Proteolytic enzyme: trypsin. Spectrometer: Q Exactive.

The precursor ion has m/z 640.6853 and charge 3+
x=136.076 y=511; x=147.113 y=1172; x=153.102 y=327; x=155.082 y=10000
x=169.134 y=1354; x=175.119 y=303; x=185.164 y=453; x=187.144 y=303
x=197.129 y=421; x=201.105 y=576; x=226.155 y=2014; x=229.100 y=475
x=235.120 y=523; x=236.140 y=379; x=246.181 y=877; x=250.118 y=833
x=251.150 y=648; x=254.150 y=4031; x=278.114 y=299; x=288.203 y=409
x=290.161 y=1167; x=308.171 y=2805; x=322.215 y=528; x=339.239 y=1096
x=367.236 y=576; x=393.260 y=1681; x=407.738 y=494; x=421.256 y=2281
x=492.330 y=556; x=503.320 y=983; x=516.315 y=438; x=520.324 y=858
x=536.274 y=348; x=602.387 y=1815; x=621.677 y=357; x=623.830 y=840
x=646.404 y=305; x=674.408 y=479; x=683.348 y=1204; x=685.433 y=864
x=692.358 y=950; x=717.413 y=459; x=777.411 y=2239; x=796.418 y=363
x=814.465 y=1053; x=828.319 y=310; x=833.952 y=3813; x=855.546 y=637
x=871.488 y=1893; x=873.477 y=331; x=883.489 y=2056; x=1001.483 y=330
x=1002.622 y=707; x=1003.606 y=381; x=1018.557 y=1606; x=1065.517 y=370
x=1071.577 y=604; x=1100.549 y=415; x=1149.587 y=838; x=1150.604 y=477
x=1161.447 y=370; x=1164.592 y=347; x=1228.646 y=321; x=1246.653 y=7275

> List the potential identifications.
{"GPVLGLHPMFGPDVGSLVK": 0.99}

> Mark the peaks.
y1 147.113, b2 155.082, PV-CO internal 169.134, PV internal 197.129, PM-CO internal 201.105, a3 226.155, PM internal 229.100, HP internal 235.120, b3-H2O 236.140, y2 246.181, LH internal 251.150, b3 254.150, GLH internal 308.171, a4 339.239, b4 367.236, y8^2 407.738, LGLH internal 421.256, y5 503.320, y6 602.387, y18^3 621.677, y12^2 623.830, y13-H2O^2 683.348, y13^2 692.358, y7 717.413, y15^2 777.411, y8 814.465, y16^2 833.952, y9 871.488, y17^2 883.489, y10 1018.557, y11 1149.587, y11 iso1 1150.604, y12-H2O 1228.646, y12 1246.653